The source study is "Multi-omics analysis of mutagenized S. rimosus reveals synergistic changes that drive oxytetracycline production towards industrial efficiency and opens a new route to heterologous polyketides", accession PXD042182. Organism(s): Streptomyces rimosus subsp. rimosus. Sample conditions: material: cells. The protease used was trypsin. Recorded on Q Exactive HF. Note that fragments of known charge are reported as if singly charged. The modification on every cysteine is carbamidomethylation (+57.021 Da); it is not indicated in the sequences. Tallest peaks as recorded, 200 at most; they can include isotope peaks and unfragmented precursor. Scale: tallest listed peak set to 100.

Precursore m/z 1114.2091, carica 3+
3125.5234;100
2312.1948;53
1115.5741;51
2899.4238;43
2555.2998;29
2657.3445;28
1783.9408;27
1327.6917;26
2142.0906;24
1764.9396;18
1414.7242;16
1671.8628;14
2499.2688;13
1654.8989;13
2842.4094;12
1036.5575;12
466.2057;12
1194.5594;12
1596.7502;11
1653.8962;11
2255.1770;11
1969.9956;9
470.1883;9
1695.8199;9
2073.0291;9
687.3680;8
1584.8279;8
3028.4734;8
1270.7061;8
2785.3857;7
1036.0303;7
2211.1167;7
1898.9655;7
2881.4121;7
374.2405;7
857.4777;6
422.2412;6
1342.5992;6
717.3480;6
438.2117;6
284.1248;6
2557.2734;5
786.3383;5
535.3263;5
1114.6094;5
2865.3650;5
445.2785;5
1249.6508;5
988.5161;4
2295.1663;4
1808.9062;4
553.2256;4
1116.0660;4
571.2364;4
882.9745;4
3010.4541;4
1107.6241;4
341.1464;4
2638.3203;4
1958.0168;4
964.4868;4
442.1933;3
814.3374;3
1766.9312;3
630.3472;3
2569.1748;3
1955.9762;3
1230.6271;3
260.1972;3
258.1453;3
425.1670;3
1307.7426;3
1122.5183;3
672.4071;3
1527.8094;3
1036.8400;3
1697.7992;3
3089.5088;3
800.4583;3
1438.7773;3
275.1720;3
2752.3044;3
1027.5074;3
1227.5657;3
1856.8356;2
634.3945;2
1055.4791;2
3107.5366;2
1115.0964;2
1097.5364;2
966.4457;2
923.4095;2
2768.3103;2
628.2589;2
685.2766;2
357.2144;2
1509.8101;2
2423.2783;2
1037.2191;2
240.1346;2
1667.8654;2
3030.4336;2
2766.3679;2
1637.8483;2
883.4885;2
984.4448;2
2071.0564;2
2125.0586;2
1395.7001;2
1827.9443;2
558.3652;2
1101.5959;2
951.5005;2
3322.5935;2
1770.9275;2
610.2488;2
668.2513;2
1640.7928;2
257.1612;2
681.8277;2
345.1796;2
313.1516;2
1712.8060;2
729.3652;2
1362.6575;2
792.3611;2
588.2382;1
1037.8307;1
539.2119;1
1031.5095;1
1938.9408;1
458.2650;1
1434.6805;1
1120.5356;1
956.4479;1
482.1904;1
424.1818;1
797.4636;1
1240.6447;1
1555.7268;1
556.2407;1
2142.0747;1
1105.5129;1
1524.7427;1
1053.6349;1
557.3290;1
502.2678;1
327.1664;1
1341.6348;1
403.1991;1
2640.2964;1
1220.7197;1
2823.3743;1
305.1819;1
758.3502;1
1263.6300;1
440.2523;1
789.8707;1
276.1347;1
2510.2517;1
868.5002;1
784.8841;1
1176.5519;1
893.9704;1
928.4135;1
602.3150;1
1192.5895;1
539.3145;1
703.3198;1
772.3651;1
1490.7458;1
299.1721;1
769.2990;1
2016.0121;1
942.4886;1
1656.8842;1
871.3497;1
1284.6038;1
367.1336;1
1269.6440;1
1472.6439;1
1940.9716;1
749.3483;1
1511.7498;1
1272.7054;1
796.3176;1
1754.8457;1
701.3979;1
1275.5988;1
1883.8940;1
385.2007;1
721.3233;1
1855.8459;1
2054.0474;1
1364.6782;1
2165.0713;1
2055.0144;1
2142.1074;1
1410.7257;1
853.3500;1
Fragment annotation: 260.1972 y2 +LK | 374.2405 y3 +N | 445.2785 y4 +A | 558.3652 y5 +L | 672.4071 y6 +N | 1270.7061 y12 | 1654.8989 y15 +PMR | 1783.9408 y16 +E | 1898.9655 y17 +D | 1969.9956 y18 +A | 2071.0564 y19 +T | 1036.0303 y19 2+ | 2142.0906 y20 +A | 2255.1770 y21 +L | 2312.1948 y22 +G | 1249.6508 y23 2+ +W | 2555.2998 y24 +G | 2785.3857 y26 +ET | 2842.4094 y27 +G | 2899.4238 y28 +G | 3028.4734 y29 +E | 3125.5234 y30 +P | 313.1516 b3 +TNP | 442.1933 b4 +E | 556.2407 b6 +GG | 685.2766 b7 +E | 357.2144 y3-NH3 | 1027.5074 y19-NH3 2+ | 2125.0586 y20-NH3 | 2295.1663 y22-NH3 | 1240.6447 y23-H2O 2+ | 1269.6440 y24-NH3 2+ | 2638.3203 y25-H2O | 2881.4121 y28-H2O | 3010.4541 y29-H2O | 3107.5366 y30-H2O | 424.1818 b4-H2O | 425.1670 b4-NH3 | 482.1904 b5-NH3 | 539.2119 b6-NH3 | 668.2513 b7-NH3 | 769.2990 b8-NH3 | 284.1248 internal-PEG | 299.1721 internal-NLA | 341.1464 internal-NPE | 385.2007 internal-PMR | 470.1883 internal-PEGGE | 571.2364 internal-PEGGET
Best hit: TNPEGGETGWGLATADEPMRPGTTLENLANLK
Probability correct: 99%
PTMs: none
Monoisotopic mass: 3339.6041 Da
Cleavages seen: 22 of 31
Organism: Streptomyces rimosus
Neutral mass: 3339.605 Da
Order not shown by the fragments: T1-N2, P18-R20, P21-E26, L31-K32